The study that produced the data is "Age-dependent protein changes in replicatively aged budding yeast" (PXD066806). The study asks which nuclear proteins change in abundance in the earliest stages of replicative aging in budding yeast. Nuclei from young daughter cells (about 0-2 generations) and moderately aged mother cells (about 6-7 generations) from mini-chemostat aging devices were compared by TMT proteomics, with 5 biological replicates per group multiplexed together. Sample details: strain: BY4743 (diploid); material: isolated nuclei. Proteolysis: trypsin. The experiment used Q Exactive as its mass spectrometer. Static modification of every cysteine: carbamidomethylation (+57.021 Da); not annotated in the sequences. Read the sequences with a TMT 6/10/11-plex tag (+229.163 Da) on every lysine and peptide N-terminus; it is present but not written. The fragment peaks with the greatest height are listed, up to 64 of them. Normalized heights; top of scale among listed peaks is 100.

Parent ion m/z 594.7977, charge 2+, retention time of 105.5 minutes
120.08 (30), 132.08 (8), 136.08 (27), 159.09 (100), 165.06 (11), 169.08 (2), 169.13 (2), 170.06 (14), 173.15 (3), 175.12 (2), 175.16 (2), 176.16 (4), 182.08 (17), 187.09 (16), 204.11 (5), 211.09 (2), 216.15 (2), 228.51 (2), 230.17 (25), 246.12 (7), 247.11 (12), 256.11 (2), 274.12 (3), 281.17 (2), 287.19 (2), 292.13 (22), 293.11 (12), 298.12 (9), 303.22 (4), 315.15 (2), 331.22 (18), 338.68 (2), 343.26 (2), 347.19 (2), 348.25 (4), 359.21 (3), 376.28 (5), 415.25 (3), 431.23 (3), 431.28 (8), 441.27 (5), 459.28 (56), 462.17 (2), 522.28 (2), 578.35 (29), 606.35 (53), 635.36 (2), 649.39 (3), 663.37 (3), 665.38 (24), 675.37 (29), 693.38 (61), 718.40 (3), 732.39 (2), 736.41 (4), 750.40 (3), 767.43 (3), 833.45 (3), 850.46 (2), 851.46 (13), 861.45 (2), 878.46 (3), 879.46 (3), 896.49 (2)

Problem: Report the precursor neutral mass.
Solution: M = (m/z − 1.00728) × 2 = 1187.581 Da.

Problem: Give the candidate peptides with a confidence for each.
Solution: TQFSWQY
Certainty: very strong, 98%

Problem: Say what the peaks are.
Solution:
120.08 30 imm. F
132.08 8 none
136.08 27 imm. Y
159.09 100 imm. W
165.06 11 none
169.08 2 none
169.13 2 none
170.06 14 none
173.15 3 none
175.12 2 none
175.16 2 none
176.16 4 none
182.08 17 y1
187.09 16 none
204.11 5 none
211.09 2 none
216.15 2 none
228.51 2 none
230.17 25 whole tag
246.12 7 int SW-CO
247.11 12 none
256.11 2 int SW-H2O
274.12 3 int SW
281.17 2 none
287.19 2 none
292.13 22 y2-H2O
293.11 12 y2-NH3
298.12 9 none
303.22 4 a1
315.15 2 int WQ
331.22 18 b1
338.68 2 none
343.26 2 none
347.19 2 none
348.25 4 none
359.21 3 none
376.28 5 none
415.25 3 none
431.23 3 none
431.28 8 a2
441.27 5 b2-H2O
459.28 56 b2
462.17 2 none
522.28 2 none
578.35 29 a3
606.35 53 b3
635.36 2 none
649.39 3 none
663.37 3 none
665.38 24 a4
675.37 29 b4-H2O
693.38 61 b4
718.40 3 none
732.39 2 none
736.41 4 none
750.40 3 none
767.43 3 none
833.45 3 none
850.46 2 none
851.46 13 a5
861.45 2 b5-H2O
878.46 3 none
879.46 3 b5
896.49 2 none

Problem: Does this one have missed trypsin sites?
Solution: No, none.

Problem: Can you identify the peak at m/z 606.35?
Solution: m/z 606.35 is b3: the first 3 residues (TQF), charge 1+.

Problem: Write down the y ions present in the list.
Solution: y1.

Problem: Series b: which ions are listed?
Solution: b1, b2, b3, b4 and b5.